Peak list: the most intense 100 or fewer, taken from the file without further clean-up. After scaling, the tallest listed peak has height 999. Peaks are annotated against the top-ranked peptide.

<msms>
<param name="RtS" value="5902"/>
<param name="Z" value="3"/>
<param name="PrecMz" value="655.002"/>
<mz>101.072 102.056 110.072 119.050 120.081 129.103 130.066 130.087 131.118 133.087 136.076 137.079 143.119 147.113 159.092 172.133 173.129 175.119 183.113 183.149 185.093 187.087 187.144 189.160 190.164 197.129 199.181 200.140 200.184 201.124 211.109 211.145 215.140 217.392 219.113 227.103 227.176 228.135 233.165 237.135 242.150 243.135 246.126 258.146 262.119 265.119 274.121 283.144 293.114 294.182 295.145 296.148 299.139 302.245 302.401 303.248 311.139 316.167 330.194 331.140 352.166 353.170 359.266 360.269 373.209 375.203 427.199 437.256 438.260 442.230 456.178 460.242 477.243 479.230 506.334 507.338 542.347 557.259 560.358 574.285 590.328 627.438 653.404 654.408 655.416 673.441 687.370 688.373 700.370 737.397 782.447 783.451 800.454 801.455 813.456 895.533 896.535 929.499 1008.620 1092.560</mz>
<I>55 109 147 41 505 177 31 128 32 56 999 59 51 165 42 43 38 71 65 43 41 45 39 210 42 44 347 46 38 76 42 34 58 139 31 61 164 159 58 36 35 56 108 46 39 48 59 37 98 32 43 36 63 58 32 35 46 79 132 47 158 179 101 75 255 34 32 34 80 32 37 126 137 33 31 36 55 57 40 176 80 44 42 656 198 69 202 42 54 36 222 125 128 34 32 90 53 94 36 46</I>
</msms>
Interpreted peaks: y1 (147.113), y3 (373.209), y4 (460.242), y5 (574.285), y6 (687.370), y7 (800.454), y8 (929.499), y9 (1092.560), b2 (228.135), b3 (375.203), y1-18 (129.103), y1-17 (130.087), y2-18 (258.146), y4-18 (442.230), y5-17 (557.259), y7-18 (782.447), b2-17 (211.109), a2 (200.140), internal SP (185.093), internal IL-28 (199.181), internal EI-28 (215.140), internal PE (227.103), internal IL (227.176), internal EI (243.135), internal NF (262.119), internal YE-28 (265.119), internal FY-28 (283.144), internal YE (293.114), internal FY (311.139), internal YYE (456.178), imm. E (102.056), imm. F (120.081), imm. Y (136.076), imm. Y iso1 (137.079), internal IL-28 iso1 (200.184), y6 iso1 (688.373), y7-18 iso1 (783.451), y7 iso1 (801.455)
Peptide matches:
  LNFSVFYYEILNSPEK [0.99]
Mods: none | Calculated monoisotopic mass: 1961.9775 Da | Matched intensity: 52% | Termini: one end was not made by the enzyme | Residues whose order the peaks leave open: L1-N2, S4-Y7, P14-E15

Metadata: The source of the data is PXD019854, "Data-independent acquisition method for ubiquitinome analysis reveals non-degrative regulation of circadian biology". The sample originates from Homo sapiens. Lysis in SDC buffer, reduction/alkylation, trypsin/LysC digestion; basic reversed-phase fractionation into 96 fractions concatenated into pools; K-ε-GG antibody diGly enrichment; nanoLC (50 cm C18) on Q Exactive HF-X, DDA Top12 HCD for library. Recorded for this sample: strain: U2OS; material: cells; treatment: MG132 (proteasome inhibitor); dose: 10 µM; time: 4 h; medium: DMEM with 10% fetal bovine serum; extract: diGly (K-ε-GG) antibody enrichment; fraction: pool P1. Peptides were produced with trypsin as the protease. Fragmentation used: HCD.